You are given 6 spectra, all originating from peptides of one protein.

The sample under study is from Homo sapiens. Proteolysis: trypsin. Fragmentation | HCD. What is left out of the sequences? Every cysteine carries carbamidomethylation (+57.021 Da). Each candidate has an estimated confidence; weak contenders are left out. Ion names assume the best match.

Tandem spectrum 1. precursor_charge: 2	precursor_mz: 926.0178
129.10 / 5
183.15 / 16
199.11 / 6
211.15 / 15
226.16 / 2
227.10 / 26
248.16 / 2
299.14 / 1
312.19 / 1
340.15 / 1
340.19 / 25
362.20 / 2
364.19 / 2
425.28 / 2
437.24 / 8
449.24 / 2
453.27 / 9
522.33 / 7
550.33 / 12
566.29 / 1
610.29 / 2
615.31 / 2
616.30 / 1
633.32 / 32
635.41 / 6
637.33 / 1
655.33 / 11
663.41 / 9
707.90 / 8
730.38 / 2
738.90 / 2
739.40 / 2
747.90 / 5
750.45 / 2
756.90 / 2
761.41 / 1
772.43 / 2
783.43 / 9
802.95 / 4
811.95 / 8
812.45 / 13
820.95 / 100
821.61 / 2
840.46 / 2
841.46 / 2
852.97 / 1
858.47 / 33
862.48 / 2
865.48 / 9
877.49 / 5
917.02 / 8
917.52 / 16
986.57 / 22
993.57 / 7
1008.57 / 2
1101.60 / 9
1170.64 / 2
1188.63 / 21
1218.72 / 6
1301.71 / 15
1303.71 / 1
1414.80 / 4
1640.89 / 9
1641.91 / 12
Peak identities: y2 = 248.16, y3 = 362.20, y4 = 449.24, y6 = 633.32, y7 = 761.41, y8 = 858.47, y9 = 986.57, y10 = 1101.60, y11 = 1188.63, y12 = 1301.71, y13 = 1414.80, y13++ = 707.90, y14++ = 772.43, y15 = 1640.89, y15++ = 820.95, y16++ = 877.49, b2 = 211.15, b4 = 437.24, b5 = 550.33, b6 = 663.41, b7 = 750.45, b8 = 865.48, b9 = 993.57, b11 = 1218.72, b16++ = 852.97, y1-H2O = 129.10, y6-H2O = 615.31, y6-NH3 = 616.30, y8-H2O = 840.46, y8-NH3 = 841.46, y11-H2O = 1170.64, y15-H2O++ = 811.95, y15-NH3++ = 812.45, a2 = 183.15, a5 = 522.33, a6 = 635.41, p-H2O++ = 917.02, p-NH3++ = 917.52, int. PE-CO = 199.11, int. KP = 226.16, int. PE = 227.10, int. LPE = 340.19, int. LPEL = 453.27, int. PELLSD = 655.33, y15 13C = 1641.91
First choice: PLPELLSDKPKPSSNTK - almost certain

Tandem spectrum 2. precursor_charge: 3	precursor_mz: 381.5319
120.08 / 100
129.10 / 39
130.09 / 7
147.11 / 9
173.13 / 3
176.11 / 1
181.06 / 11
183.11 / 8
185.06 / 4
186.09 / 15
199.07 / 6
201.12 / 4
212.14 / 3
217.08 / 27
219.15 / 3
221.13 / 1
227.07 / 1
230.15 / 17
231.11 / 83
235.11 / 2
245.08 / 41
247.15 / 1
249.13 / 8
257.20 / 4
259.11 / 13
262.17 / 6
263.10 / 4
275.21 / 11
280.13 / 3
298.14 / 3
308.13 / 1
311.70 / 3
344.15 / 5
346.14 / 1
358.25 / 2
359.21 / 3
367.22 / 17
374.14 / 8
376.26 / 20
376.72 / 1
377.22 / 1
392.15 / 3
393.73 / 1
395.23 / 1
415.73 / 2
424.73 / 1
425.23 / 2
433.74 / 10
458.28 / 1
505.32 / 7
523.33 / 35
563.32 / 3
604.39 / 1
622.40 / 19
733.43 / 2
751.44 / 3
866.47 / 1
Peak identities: y1 = 147.11, y2 = 275.21, y3 = 376.26, y4 = 523.33, y4++ = 262.17, y5 = 622.40, y5++ = 311.70, y6 = 751.44, y7 = 866.47, y7++ = 433.74, b3 = 392.15, y1-H2O = 129.10, y1-NH3 = 130.09, y2-H2O = 257.20, y3-H2O = 358.25, y4-H2O = 505.32, y5-H2O = 604.39, y6-H2O = 733.43, y6-H2O++ = 367.22, y7-H2O++ = 424.73, b2-H2O = 259.11, b3-H2O = 374.14, a2 = 249.13, int. TK-H2O = 212.14, int. DE-CO = 217.08, int. VF-CO = 219.15, int. DE-H2O = 227.07, int. TK = 230.15, int. FD-CO = 235.11, int. DE = 245.08, int. VF = 247.15, int. FD = 263.10, int. DEV = 344.15, int. FTK-H2O = 359.21, int. FTK = 377.22, immonium F = 120.08
First choice: EFDEVFTKK - almost certain

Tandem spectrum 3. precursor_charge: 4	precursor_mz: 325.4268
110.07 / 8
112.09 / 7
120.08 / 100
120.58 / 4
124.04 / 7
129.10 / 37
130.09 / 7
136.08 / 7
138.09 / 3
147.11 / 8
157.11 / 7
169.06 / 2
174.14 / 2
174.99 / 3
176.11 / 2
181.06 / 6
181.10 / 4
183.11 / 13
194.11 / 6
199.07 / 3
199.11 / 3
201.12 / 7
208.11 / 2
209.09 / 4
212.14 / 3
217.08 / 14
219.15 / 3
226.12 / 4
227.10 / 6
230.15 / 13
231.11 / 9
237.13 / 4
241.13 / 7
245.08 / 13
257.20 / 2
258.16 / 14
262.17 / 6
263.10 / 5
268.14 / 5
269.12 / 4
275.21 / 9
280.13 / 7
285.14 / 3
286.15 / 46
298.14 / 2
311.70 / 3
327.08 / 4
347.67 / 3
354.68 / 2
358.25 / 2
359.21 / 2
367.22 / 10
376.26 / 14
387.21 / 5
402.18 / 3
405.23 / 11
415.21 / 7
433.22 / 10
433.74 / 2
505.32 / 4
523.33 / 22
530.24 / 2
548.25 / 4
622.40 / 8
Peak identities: y1 = 147.11, y2 = 275.21, y3 = 376.26, y4 = 523.33, y4++ = 262.17, y5 = 622.40, y5++ = 311.70, y7++ = 433.74, b2 = 286.15, b3 = 433.22, b4 = 548.25, y1-H2O = 129.10, y1-NH3 = 130.09, y2-H2O = 257.20, y3-H2O = 358.25, y4-H2O = 505.32, y6-H2O++ = 367.22, b2-H2O = 268.14, b2-NH3 = 269.12, b3-H2O = 415.21, b3-H2O++ = 208.11, b4-H2O = 530.24, a2 = 258.16, a3 = 405.23, int. TK-H2O = 212.14, int. DE-CO = 217.08, int. TK = 230.15, int. DE = 245.08, int. FD = 263.10, immonium R-NH3 = 112.09, immonium F = 120.08
First choice: REFDEVFTKK - almost certain

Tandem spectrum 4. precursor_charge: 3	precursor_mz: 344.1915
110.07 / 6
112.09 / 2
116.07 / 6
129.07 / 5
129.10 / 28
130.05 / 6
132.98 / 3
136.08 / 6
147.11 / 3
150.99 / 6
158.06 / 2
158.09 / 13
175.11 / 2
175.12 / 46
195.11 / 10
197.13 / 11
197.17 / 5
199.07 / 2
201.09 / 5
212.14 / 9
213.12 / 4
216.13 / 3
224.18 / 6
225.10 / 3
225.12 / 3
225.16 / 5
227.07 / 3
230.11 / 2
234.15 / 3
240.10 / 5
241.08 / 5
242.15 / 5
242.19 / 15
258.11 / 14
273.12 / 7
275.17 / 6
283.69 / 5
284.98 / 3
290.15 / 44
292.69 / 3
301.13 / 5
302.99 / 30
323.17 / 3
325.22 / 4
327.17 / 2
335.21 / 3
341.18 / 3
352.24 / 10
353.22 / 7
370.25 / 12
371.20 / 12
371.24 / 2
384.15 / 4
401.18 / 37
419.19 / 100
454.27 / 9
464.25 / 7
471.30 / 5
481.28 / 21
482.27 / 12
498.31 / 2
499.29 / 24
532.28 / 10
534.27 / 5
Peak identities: y1 = 175.12, y2 = 290.15, y3 = 419.19, y4 = 532.28, b2 = 242.19, b3 = 370.25, b4 = 499.29, y1-NH3 = 158.09, y2-NH3 = 273.12, y3-H2O = 401.18, y3-H2O++ = 201.09, b2-H2O = 224.18, b2-NH3 = 225.16, b3-H2O = 352.24, b3-NH3 = 353.22, b4-H2O = 481.28, a4 = 471.30, int. QE-CO = 230.11, int. QE-H2O = 240.10, int. LQ = 242.15, int. QE = 258.11, int. LQE = 371.20, immonium R-NH3 = 112.09
First choice: KLQEIEDR - almost certain

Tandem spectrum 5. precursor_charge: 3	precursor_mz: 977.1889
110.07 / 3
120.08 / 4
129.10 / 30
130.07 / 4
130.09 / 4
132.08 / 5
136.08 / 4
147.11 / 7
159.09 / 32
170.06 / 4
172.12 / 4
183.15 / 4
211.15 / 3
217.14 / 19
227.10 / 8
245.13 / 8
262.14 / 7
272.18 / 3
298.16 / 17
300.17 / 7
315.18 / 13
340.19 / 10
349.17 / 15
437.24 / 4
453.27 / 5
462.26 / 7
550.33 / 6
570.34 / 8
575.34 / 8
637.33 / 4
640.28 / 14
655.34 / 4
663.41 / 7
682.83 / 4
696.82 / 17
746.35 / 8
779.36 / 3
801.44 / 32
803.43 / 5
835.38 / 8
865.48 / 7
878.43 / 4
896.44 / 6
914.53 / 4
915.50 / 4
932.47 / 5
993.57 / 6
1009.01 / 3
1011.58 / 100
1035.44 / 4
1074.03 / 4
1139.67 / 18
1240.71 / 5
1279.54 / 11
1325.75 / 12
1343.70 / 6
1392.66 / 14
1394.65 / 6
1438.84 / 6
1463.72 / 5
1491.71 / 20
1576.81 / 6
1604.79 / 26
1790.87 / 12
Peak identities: y1 = 147.11, y2 = 262.14, y3 = 349.17, y4 = 462.26, y5 = 575.34, y7 = 801.44, y9 = 1011.58, y10 = 1139.67, y10++ = 570.34, y11 = 1325.75, y12 = 1438.84, b2 = 245.13, b7 = 835.38, b11 = 1279.54, b11++ = 640.28, b12++ = 696.82, b13 = 1491.71, b13++ = 746.35, b14 = 1604.79, b15 = 1790.87, y1-H2O = 129.10, y1-NH3 = 130.09, y9-H2O = 993.57, a2 = 217.14, a13 = 1463.72, a14 = 1576.81, int. PL-CO = 183.15, int. PL = 211.15, int. PE = 227.10, int. LW-CO = 272.18, int. LW = 300.17, int. WK = 315.18, int. LPE = 340.19, int. PLPE = 437.24, int. LPEL = 453.27, int. PLPEL = 550.33, int. PELLSD = 655.34, int. PLPELL = 663.41, immonium W = 159.09
First choice: MIESMSRPSMELVLWKPLPELLSDK - almost certain

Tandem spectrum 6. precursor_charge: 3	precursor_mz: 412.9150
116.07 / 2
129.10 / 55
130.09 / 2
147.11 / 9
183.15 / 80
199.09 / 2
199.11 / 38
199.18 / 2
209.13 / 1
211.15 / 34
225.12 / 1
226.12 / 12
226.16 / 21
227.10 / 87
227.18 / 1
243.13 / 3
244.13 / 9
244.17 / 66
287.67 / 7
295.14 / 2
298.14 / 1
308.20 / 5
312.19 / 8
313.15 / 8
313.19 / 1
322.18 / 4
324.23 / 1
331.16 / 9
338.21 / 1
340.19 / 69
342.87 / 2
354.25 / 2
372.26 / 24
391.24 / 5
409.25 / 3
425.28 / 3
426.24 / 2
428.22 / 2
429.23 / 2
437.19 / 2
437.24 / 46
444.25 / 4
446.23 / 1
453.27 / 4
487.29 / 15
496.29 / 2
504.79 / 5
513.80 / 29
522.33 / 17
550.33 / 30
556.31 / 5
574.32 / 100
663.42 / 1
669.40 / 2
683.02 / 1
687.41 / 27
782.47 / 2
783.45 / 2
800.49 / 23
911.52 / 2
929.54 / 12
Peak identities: y1 = 147.11, y2 = 244.17, y3 = 372.26, y4 = 487.29, y5 = 574.32, y5++ = 287.67, y6 = 687.41, y7 = 800.49, y8 = 929.54, y9++ = 513.80, y9+++ = 342.87, b2 = 211.15, b3 = 308.20, b4 = 437.24, b5 = 550.33, b6 = 663.42, y1-H2O = 129.10, y1-NH3 = 130.09, y2-H2O = 226.16, y3-H2O = 354.25, y5-H2O = 556.31, y6-H2O = 669.40, y8-H2O = 911.52, y9-H2O++ = 504.79, a2 = 183.15, a4 = 409.25, a5 = 522.33, int. PE-CO = 199.11, int. LL-CO = 199.18, int. EL-H2O = 225.12, int. PE = 227.10, int. LL = 227.18, int. EL = 243.13, int. DK = 244.13, int. SDK-H2O = 313.15, int. LPE-H2O = 322.18, int. SDK = 331.16, int. LPE = 340.19, int. SDKP = 428.22, int. LLSD = 429.23, int. LSDK = 444.25, int. LPEL = 453.27
First choice: PLPELLSDKPK - almost certain

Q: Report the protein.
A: Coiled-coil domain-containing protein 117 (CCDC117, Q8IWD4).

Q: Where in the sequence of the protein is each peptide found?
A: KLQEIEDR (148-155), REFDEVFTKK (187-196), EFDEVFTKK (188-196), MIESMSRPSMELVLWKPLPELLSDK (197-221), PLPELLSDKPK (213-223), PLPELLSDKPKPSSNTK (213-229).

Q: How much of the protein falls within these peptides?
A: 18%, that is 51 of 279 residues.